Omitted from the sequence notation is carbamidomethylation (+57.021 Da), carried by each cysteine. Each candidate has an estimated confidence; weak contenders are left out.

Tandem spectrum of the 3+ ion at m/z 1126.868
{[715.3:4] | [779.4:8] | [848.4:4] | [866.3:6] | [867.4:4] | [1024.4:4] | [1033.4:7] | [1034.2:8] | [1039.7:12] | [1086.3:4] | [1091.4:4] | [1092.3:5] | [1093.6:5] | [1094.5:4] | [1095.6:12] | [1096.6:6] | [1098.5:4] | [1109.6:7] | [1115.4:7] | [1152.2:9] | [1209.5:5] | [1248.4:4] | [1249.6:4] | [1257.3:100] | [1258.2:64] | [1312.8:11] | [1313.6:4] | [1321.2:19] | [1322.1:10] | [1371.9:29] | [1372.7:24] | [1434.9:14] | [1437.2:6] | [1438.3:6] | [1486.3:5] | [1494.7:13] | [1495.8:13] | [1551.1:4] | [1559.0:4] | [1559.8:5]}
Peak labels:
m/z 848.4: b7-H2O
m/z 866.3: b7
m/z 867.4: b7+i
m/z 1039.7: y26(3+)
m/z 1095.6: y18(2+)
m/z 1152.2: y19(2+)
m/z 1257.3: y21(2+)
m/z 1321.2: y22(2+)
m/z 1371.9: y23(2+)
m/z 1437.2: y24(2+)
m/z 1494.7: y25(2+)
m/z 1559.0: y26(2+)
Proposed peptide: VYQDMTQPIINYYISSSHNTYLTDDQLR
Probability: 0.90
Calculated monoisotopic mass: 3377.5874 Da | Explained intensity: 47% | Bond coverage: 8 of 27 | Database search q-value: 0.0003 | Observed mass: 3377.582 Da

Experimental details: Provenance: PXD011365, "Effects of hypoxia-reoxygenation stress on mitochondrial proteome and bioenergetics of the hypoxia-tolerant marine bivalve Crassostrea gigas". Organism of origin: Magallana gigas. For digestion, trypsin was used. Fragment masses are of low resolution, good to about 0.5 m/z.